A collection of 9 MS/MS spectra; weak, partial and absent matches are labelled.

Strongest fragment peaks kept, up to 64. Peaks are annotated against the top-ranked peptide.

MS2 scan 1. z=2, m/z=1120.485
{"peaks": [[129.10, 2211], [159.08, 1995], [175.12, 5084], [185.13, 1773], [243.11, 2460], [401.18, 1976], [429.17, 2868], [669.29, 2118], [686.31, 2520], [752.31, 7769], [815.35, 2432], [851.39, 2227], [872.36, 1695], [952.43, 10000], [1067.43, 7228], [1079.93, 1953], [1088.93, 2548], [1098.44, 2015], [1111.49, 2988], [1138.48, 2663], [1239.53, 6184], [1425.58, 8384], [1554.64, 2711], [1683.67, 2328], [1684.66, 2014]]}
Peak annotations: y1 175.12, y6 752.31, y7 851.39, y8 952.43, y9 1067.43, y10 1138.48, y11 1239.53, y13 1425.58, y14 1554.64, y15 1683.67, b3 243.11, b4 429.17, b6 686.31, b7 815.35, b8 872.36, b6-NH3 669.29, a4 401.18, prec-H2O++ 1111.49
Suggested sequence: AGNE[Carbamidomethyl]KEEGETADTVGC[Carbamidomethyl]C[Carbamidomethyl]SLR [45%] or [Carbamidomethyl]-AGNEKEEGETADTVGC[Carbamidomethyl]C[Carbamidomethyl]SLR [25%]
The site of the modification is ambiguous.

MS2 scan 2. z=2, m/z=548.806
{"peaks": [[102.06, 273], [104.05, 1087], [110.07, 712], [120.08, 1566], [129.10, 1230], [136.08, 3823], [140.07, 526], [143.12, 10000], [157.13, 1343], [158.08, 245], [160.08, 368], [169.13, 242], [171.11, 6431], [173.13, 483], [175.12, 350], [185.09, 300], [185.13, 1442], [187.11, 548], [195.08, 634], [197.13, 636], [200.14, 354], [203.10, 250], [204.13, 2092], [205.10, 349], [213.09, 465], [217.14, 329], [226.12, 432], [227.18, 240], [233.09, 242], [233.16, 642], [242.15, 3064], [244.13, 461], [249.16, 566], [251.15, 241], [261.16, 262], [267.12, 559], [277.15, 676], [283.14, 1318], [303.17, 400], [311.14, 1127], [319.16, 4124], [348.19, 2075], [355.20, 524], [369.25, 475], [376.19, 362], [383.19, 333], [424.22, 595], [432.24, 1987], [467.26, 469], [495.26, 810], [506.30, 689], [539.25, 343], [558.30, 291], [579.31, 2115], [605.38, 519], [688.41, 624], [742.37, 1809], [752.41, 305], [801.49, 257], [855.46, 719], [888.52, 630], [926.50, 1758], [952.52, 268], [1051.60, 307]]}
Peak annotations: y1 204.13, y2 319.16, y3 432.24, y4 579.31, y5 742.37, y6 855.46, y7 926.50, b2 171.11, b3 242.15, y1-NH3 187.11, a2 143.12, int(AL-CO) 157.13, int(AL) 185.13, int(FI-CO) 233.16, int(LY-CO) 249.16, int(FI) 261.16, int(LY) 277.15, int(YF-CO) 283.14, int(YF) 311.14, int(ALY) 348.19, int(FID) 376.19, int(LYF) 424.22, int(ALYF) 495.26, int(YFID) 539.25, Imm-F 120.08, Imm-Y 136.08
Suggested sequence: AVALYFIDK[Carbamidomethyl] [70%] or AVALYFID[Carbamidomethyl]K [5%]
The site of the modification is ambiguous.

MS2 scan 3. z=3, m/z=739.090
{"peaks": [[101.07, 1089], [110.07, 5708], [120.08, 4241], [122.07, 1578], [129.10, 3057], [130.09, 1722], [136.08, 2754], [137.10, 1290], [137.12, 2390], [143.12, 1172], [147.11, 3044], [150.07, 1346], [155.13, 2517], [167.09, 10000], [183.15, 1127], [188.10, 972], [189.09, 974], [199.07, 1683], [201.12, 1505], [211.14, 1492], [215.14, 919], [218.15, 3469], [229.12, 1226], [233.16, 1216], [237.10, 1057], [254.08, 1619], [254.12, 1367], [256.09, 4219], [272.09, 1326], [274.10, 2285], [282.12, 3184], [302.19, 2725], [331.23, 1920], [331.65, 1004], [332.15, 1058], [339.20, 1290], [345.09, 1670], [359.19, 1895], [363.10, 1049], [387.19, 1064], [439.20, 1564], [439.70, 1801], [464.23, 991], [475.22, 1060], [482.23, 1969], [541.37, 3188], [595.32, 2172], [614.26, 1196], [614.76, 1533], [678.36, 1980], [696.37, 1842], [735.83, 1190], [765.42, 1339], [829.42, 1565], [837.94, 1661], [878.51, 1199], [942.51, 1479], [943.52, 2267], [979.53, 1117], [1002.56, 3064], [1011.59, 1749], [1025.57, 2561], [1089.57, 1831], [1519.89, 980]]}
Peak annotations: y1 147.11, y2 218.15, y3 331.23, y5 541.37, y9 1011.59, y14 1519.89, b2 282.12, b4 482.23, b5 595.32, b6 696.37, b15++ 837.94, y1-H2O 129.10, y1-NH3 130.09, y2-NH3 201.12, b4-H2O 464.23, b6-H2O 678.36, a1 167.09, a2 254.12, int(PL-CO) 183.15, int(PL) 211.14, int(IT) 215.14, int(PLQ) 339.20, Imm-Q 101.07, Imm-H 110.07
Suggested sequence: H[Carbamidomethyl]SSLITPLQAVAQRDPIIAK [25%] or [Carbamidomethyl]-HSSLITPLQAVAQRDPIIAK [15%]
The site of the modification is ambiguous.

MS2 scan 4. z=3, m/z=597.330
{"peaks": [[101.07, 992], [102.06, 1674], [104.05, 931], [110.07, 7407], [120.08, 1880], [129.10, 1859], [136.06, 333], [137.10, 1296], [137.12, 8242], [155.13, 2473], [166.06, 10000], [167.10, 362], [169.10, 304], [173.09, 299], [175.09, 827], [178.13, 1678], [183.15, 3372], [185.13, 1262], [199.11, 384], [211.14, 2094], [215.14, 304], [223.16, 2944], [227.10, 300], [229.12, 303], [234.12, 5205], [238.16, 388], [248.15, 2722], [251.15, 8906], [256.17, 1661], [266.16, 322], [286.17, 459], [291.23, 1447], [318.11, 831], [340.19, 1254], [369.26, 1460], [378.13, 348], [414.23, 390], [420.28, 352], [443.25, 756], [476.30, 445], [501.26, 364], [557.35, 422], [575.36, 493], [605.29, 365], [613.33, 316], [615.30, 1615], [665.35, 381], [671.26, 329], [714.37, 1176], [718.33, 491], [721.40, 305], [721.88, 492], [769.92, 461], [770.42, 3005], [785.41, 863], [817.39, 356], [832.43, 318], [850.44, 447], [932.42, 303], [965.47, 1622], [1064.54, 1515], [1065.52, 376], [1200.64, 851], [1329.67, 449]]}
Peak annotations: y1 155.13, y2 291.23, y3 420.28, y6 721.40, y7 850.44, y8 965.47, y9 1064.54, y10 1200.64, y11++ 665.35, y12++ 721.88, y13++ 770.42, b2 251.15, y1-H2O 137.12, y7-H2O 832.43, a2 223.16, int(PLE) 340.19, int(PLEK[Label:13C(6)15N(2)]) 476.30, int(PLEK[Label:13C(6)15N(2)]V) 575.36, Imm-E 102.06, Imm-H 110.07
Suggested sequence: IHPLEK[Label:13C(6)15N(2)]VDEEATEK[Label:13C(6)15N(2)]K[Label:13C(6)15N(2)] [99%]
Monoisotopic mass: 1788.9684 Da
Share of listed intensity explained: 47%

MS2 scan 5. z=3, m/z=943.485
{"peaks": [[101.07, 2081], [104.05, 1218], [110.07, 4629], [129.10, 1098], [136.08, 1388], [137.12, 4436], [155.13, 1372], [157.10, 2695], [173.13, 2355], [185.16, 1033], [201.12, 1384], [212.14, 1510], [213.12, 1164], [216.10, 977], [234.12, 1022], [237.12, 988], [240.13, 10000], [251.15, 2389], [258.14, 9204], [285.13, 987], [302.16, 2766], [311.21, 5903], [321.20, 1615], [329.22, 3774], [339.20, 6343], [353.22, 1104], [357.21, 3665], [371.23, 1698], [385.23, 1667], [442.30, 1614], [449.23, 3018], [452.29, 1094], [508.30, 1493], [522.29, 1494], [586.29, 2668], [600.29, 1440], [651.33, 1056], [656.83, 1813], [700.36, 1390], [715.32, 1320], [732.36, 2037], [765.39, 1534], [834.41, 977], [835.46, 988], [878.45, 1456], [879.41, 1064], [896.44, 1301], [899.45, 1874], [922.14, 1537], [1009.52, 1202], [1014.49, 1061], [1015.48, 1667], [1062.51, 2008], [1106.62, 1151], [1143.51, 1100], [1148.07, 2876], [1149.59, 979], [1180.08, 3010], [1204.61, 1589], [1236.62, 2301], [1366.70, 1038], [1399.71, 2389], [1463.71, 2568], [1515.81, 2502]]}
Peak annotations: y1 155.13, y2 302.16, y3 449.23, y4 586.29, y5 715.32, y7 899.45, y8 1014.49, y9 1143.51, y12 1463.71, y12++ 732.36, y20++ 1180.08, y21++ 1236.62, b2 157.10, b3 258.14, b4 357.21, b11 1106.62, y1-H2O 137.12, y2-NH3 285.13, y3-CH4SO 385.23, y4-CH4SO 522.29, y5-CH4SO 651.33, y12-CH4SO 1399.71, y12-CH4SO++ 700.36, y20-CH4SO++ 1148.07, y21-CH4SO++ 1204.61, b3-H2O 240.13, b4-H2O 339.20, b5-H2O 452.29, a2 129.10, a4 329.22, prec-CH4SO+++ 922.14, int(TV-CO) 173.13, int(TV) 201.12, int(PSK[Label:13C(6)15N(2)]) 321.20, int(GTVI) 371.23, Imm-Q 101.07, Imm-M 104.05, Imm-H 110.07
Suggested sequence: VGTVIGSNK[Label:13C(6)15N(2)]LEQMPSK[Label:13C(6)15N(2)]EDAIEHFM[Oxidation]K[Label:13C(6)15N(2)] [99%]
Monoisotopic mass: 2827.4310 Da
Share of listed intensity explained: 71%

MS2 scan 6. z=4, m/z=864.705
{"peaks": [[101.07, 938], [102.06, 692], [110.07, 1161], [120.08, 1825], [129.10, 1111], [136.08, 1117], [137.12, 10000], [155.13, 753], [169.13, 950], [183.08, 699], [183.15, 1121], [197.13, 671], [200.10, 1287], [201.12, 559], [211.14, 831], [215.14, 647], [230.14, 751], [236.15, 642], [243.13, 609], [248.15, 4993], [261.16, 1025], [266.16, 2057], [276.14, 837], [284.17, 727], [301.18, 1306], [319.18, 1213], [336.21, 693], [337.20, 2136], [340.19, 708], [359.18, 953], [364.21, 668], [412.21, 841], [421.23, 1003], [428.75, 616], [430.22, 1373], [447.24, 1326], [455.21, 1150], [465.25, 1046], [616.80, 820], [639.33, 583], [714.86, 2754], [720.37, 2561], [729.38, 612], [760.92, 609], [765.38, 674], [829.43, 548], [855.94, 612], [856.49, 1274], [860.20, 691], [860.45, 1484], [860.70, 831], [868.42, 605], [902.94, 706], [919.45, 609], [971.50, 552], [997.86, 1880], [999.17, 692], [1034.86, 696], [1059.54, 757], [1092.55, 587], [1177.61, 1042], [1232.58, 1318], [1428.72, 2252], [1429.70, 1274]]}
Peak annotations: y1 155.13, y2 284.17, y3 421.23, y6 720.37, y7 856.49, y7++ 428.75, y8 971.50, y10 1232.58, y10++ 616.80, y12 1428.72, y12++ 714.86, y13++ 765.38, y15++ 902.94, y26+++ 997.86, b2 266.16, b3 337.20, b4 465.25, b8 919.45, y1-H2O 137.12, b2-H2O 248.15, b3-H2O 319.18, b4-H2O 447.24, b14-H2O++ 760.92, a1 102.06, prec-H2O++++ 860.20, prec-NH3++++ 860.45, int(PV-CO) 169.13, int(PL-CO) 183.15, int(PV) 197.13, int(AQ) 200.10, int(PL) 211.14, int(LE-CO) 215.14, int(LE) 243.13, int(K[Label:13C(6)15N(2)]AQ) 336.21, int(PLE) 340.19, int(PLED) 455.21, int(PLEDLA) 639.33, Imm-Q 101.07, Imm-H 110.07, Imm-F 120.08
Suggested sequence: EK[Label:13C(6)15N(2)]AQPLEDLAGLK[Label:13C(6)15N(2)]ELFQTPVC[Carbamidomethyl]TDK[Label:13C(6)15N(2)]PTTHEK[Label:13C(6)15N(2)] [90%]
Monoisotopic mass: 3454.7960 Da
Share of listed intensity explained: 74%

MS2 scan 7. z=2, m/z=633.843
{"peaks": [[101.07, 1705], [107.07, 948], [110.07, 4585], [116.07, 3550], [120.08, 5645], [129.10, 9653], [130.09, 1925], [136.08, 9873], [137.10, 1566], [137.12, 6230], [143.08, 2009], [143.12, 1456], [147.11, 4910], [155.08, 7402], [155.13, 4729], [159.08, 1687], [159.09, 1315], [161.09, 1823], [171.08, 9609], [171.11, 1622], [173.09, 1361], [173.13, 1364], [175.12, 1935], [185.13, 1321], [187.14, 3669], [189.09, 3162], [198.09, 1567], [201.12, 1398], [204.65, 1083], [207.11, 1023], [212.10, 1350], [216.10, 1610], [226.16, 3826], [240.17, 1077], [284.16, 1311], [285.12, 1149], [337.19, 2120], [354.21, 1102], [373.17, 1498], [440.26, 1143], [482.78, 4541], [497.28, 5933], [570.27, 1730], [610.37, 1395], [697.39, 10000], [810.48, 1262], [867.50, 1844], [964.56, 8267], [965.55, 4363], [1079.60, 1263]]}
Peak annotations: y1 155.13, y2 226.16, y4 440.26, y5 497.28, y6 610.37, y7 697.39, y8 810.48, y9 867.50, y10 964.56, y10++ 482.78, b2 189.09, y1-H2O 137.12, b2-H2O 171.08, b3-H2O 285.12, a2 161.09, int(SIGD) 373.17
Suggested sequence: STNPGISIGDVAK[Label:13C(6)15N(2)] [99%]
Monoisotopic mass: 1265.6707 Da
Share of listed intensity explained: 42%

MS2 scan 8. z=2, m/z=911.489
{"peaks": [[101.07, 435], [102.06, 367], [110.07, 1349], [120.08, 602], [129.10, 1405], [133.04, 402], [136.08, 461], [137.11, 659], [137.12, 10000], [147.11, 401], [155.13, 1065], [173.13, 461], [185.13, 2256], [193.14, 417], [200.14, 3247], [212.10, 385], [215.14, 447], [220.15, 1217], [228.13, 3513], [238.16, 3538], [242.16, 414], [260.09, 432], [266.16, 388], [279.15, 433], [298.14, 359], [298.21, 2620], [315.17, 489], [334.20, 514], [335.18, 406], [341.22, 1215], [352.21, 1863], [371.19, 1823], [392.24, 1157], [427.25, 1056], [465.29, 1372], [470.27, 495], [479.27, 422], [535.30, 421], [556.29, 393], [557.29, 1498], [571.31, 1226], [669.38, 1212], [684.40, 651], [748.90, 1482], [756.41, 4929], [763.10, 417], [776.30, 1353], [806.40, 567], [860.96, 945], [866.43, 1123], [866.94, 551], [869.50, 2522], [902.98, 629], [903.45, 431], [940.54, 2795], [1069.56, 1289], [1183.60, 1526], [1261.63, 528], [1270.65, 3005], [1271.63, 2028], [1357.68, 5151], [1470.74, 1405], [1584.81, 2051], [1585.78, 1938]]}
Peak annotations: y1 185.13, y2 298.21, y3 427.25, y4 556.29, y5 669.38, y6 756.41, y7 869.50, y8 940.54, y9 1069.56, y9++ 535.30, y10 1183.60, y11 1270.65, y12 1357.68, y13 1470.74, y14 1584.81, y15++ 860.96, b2 238.16, b3 352.21, b4 465.29, b2-H2O 220.15, b3-H2O 334.20, b3-NH3 335.18, prec-NH3++ 902.98, int(NL-CO) 200.14, int(NL) 228.13, int(NLS) 315.17, Imm-E 102.06
Suggested sequence: TK[Label:13C(6)15N(2)]NLSSNEAISLEEIR[Label:13C(6)15N(4)] [99%]
Monoisotopic mass: 1820.9599 Da
Share of listed intensity explained: 56%

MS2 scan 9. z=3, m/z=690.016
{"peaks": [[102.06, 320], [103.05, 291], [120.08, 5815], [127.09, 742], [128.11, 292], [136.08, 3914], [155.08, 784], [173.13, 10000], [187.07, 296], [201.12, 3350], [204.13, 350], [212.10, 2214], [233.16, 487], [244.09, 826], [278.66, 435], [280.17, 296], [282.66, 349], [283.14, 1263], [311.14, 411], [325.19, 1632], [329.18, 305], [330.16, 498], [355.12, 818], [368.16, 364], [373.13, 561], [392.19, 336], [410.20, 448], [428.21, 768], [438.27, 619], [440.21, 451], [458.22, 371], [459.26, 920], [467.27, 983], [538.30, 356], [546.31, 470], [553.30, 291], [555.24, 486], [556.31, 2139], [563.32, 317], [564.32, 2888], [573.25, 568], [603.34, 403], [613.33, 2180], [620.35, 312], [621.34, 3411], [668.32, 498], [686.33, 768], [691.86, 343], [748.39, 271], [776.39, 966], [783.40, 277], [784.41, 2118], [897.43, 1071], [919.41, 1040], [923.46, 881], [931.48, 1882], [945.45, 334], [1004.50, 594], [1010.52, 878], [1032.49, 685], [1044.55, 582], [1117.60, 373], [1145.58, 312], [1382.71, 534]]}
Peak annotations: none
Suggested sequence: no peptide assigned

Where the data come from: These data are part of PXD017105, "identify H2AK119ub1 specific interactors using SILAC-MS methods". Sample origin: Homo sapiens. Proteins were digested with trypsin. For these measurements the instrument was Q Exactive and fragmentation was done by HCD.